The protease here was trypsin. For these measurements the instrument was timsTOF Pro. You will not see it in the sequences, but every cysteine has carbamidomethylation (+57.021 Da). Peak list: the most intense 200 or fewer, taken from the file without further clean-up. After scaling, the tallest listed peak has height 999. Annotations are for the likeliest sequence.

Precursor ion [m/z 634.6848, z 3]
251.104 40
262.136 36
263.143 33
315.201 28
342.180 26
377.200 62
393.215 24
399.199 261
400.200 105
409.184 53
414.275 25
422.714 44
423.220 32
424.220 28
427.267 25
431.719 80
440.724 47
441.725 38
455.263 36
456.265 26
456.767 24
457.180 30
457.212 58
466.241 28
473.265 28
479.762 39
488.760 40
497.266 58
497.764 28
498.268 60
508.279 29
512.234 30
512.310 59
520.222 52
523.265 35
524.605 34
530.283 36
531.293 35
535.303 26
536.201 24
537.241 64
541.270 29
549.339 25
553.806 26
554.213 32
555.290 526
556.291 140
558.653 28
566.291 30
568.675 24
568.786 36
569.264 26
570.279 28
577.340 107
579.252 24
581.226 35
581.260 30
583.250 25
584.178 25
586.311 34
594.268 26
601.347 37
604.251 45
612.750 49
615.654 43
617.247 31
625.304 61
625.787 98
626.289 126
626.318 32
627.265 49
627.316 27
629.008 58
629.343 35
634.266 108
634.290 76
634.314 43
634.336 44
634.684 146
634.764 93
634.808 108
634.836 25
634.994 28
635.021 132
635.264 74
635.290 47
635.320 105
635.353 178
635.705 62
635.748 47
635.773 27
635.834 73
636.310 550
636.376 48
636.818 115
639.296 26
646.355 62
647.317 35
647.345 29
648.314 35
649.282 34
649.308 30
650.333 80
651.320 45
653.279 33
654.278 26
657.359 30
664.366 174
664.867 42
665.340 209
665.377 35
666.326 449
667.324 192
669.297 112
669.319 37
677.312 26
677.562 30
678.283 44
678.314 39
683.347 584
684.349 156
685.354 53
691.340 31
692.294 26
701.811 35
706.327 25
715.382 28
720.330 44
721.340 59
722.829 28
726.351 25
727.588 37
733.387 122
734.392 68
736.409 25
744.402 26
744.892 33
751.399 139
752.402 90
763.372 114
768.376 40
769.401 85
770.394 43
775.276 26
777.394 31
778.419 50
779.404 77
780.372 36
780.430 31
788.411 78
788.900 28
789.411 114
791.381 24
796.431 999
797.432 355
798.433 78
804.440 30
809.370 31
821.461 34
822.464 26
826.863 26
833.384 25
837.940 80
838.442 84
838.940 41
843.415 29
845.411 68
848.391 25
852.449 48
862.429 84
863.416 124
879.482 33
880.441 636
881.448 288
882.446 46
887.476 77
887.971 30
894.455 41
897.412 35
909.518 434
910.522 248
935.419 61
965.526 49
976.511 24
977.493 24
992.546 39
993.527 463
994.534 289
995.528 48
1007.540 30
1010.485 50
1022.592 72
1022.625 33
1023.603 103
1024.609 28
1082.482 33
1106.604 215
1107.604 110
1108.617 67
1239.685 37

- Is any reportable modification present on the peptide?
  No modifications to list.

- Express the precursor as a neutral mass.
  Neutral mass: 1901.033 Da; formula: (m/z − 1.00728) × 3.

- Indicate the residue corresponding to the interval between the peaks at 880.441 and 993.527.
  A difference of 113.086 is observed; it matches leucine or isoleucine (L/I), residue mass 113.084.

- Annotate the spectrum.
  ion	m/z
y2	262.136
y3	399.199
y4	498.268
y5	555.290
y6	683.347
y6 2+	342.180
y7	796.431
y8	909.518
y8 2+	455.263
y9	1022.592
y13 2+	744.892
y14 2+	788.411
y15 2+	837.940
y16 2+	887.476
b4	414.275
b5	577.340
b6	664.366
b7	751.399
b8	880.441
b8 2+	440.724
b9	993.527
b9 2+	497.266
b10	1106.604
b10 2+	553.806
y6-H2O	665.340
y6-NH3	666.326
y7-H2O	778.419
y7-NH3	779.404
b6-H2O	646.355
b6-NH3	647.345
b7-H2O	733.387
b8-H2O	862.429
b8-NH3	863.416
b8-H2O 2+	431.719
b9-NH3	976.511
b9-NH3 2+	488.760
b11-H2O 2+	601.347
a5	549.339
a6	636.376
a8	852.449
a9	965.526
parent-NH3 3+	629.008
parent 3+	634.684
int. SY	251.104
int. GVHD	409.184
y3 13C	400.200
b9 2+ 13C	497.764
y5 13C	556.291
parent-NH3 3+ 13C	629.343
y6-NH3 13C	667.324
y6 13C	684.349
y6 13C2	685.354
b7-H2O 13C	734.392
b7 13C	752.402
y7 13C	797.432
y7 13C2	798.433
y15 2+ 13C	838.442
y15 2+ 13C2	838.940
b8 13C	881.448
b8 13C2	882.446
y16 2+ 13C	887.971
y8 13C	910.522
b9 13C	994.534
b10 13C	1107.604
b10 13C2	1108.617

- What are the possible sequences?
  KVVSYSSELLLQGVHDK
Match probability: 99%
Alternative assignments: none

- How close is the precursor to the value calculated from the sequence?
  Calculated m/z 634.6826 implies an error of +3.5 ppm.

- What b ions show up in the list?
  b4, b5, b6, b7, b8, b9 and b10.

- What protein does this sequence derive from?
  Costars domain-containing protein (BJG266_LOCUS26549, A0A813R2B4, Adineta steineri), residues 62 to 78.

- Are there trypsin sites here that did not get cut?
  No cut occurred after K1, so the count is 1.